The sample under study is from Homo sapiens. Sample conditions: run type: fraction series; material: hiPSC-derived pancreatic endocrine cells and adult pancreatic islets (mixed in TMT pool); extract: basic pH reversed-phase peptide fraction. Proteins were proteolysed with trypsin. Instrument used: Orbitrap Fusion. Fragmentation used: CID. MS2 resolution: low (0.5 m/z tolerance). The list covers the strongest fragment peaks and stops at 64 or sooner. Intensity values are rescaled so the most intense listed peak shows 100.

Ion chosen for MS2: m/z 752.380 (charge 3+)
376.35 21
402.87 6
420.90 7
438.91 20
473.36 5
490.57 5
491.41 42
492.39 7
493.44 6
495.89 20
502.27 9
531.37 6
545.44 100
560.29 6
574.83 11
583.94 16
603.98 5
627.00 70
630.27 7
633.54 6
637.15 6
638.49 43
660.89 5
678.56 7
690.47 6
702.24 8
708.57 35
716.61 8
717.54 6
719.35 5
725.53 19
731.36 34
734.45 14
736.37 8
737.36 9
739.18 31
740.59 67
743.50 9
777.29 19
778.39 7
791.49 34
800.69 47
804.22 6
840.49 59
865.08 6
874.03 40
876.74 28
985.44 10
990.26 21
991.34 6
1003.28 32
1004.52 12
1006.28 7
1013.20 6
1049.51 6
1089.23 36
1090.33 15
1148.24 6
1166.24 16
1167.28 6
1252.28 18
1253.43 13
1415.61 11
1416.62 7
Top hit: [+229.1629]-AAEEFVNVYYTTM[+15.9949]DK[+229.1629]
ID confidence: 99%
Modified residues: a TMT 6/10/11-plex tag on the N-terminus, oxidation on M13 and a TMT 6/10/11-plex tag on K15 | Molecular formula: C96[13C]8H157N19[15N]2O32S | Observed mass: 2254.118 Da | Order not fixed by the main ion series: A1-E4
Fragment ions: 376.35 = y(1) | 491.41 = y(2) | 638.49 = y(3) | 739.18 = y(4) | 840.49 = y(5) | 1003.28 = y(6) | 502.27 = y(6)++ | 1166.24 = y(7) | 583.94 = y(7)++ | 690.47 = y(9)++ | 630.27 = b(4) | 777.29 = b(5) | 438.91 = b(6)++ | 990.26 = b(7) | 495.89 = b(7)++ | 1089.23 = b(8) | 545.44 = b(8)++ | 1252.28 = b(9) | 627.00 = b(9)++ | 1415.61 = b(10) | 708.57 = b(10)++ | 985.44 = y(6)-H2O | 574.83 = y(7)-H2O++ | 804.22 = y(11)-H2O++ | 874.03 = b(13)-H2O++ | 492.39 = y(2) isotope | 778.39 = b(5) isotope | 991.34 = b(7) isotope | 1090.33 = b(8) isotope | 1167.28 = y(7) isotope | 1253.43 = b(9) isotope | 1416.62 = b(10) isotope